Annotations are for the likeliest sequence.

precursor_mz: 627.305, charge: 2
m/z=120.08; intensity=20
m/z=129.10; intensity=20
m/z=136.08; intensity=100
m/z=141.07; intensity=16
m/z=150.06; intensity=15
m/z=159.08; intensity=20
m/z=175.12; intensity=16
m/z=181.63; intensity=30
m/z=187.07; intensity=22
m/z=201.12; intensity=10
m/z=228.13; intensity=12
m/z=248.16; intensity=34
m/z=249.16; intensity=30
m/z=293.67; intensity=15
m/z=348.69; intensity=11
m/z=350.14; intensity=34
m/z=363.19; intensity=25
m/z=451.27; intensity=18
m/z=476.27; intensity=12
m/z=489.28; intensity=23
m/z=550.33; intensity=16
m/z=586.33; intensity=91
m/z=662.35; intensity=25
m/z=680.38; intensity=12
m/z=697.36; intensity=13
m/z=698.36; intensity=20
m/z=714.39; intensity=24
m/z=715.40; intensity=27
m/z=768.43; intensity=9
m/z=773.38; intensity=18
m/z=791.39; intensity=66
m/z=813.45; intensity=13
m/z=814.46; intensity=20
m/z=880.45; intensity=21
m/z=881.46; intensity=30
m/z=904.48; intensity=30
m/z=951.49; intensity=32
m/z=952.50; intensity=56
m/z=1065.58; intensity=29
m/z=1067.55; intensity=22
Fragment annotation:
* 248.16 = y2
* 363.19 = y3
* 476.27 = y4
* 662.35 = y5
* 791.39 = y6
* 904.48 = y7
* 1067.55 = y8
* 187.07 = b2
* 350.14 = b3
* 129.10 = y1-H2O
* 773.38 = y6-H2O
* 159.08 = a2
* 136.08 = Y immonium
Peptide call: GEYIEWLDTK
Confidence: 99%
Also possible: none close
Modifications: none; Calculated monoisotopic mass: 1252.5976 Da; Intensity explained: 40%; Bonds covered: 7 of 9; Observed mass: 1252.595 Da; Order taken from the database: G1-E2, T9-K10

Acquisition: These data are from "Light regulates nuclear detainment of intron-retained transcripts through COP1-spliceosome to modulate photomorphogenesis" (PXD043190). Species: Arabidopsis thaliana. Conditions of this sample: genotype: DCS1 overexpression (YFP tag); treatment: immunoprecipitation bait DCS1 (YFP tag). Digestion enzyme: trypsin. Recorded with HCD fragmentation (instrument: Orbitrap Fusion).